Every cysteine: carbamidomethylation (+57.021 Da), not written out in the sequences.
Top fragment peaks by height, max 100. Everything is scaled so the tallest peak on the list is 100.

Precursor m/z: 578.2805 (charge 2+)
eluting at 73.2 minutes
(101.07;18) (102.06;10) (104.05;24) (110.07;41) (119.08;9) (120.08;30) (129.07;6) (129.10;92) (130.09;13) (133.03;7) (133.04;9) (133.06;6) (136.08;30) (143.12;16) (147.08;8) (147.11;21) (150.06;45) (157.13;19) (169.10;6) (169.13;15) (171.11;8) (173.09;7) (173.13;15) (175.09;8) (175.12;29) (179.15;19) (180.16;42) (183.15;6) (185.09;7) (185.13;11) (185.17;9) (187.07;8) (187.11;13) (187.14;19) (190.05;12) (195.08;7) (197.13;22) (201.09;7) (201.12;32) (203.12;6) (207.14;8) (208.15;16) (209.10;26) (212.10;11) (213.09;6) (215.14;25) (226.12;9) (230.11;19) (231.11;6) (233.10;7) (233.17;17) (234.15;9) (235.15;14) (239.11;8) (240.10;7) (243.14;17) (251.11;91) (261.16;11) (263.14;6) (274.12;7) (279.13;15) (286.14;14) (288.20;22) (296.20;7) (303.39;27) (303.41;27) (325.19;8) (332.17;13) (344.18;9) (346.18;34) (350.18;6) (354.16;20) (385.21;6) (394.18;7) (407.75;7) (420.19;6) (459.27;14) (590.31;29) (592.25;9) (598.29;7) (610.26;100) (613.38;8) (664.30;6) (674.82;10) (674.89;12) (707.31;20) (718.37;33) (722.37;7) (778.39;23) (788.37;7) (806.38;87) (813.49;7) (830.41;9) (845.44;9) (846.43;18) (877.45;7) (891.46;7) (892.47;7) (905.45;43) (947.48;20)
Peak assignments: 150.06 y1 +M, 251.11 y2 +T, 350.18 y3 +V, 209.10 b2 +HA, 394.18 b5 +GGA, 610.26 b7 +TD, 707.31 b8 +P, 354.16 b8 2+, 806.38 b9 +V, 905.45 b10 +V, 233.10 y2-H2O, 332.17 y3-H2O, 239.11 b6-H2O 2+, 592.25 b7-H2O, 788.37 b9-H2O, 778.39 a9, 877.45 a10, 212.10 internal GAT-H2O, 230.11 internal GAT, 296.20 internal PVV, 104.05 immonium M, 110.07 immonium H
Call: HAGGATDPVVTM - 0.99
Formula: C48H78N14O17S
Intensity explained: 35%
Bonds covered: 7 of 11
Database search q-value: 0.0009
Order taken from the database: H1-A2, G3-A5, T6-D7

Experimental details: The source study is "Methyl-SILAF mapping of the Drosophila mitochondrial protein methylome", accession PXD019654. Sample origin: Drosophila melanogaster. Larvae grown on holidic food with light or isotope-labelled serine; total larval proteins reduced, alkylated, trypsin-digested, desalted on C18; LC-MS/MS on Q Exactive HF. The sample was digested using trypsin. The peptide ions were fragmented by HCD.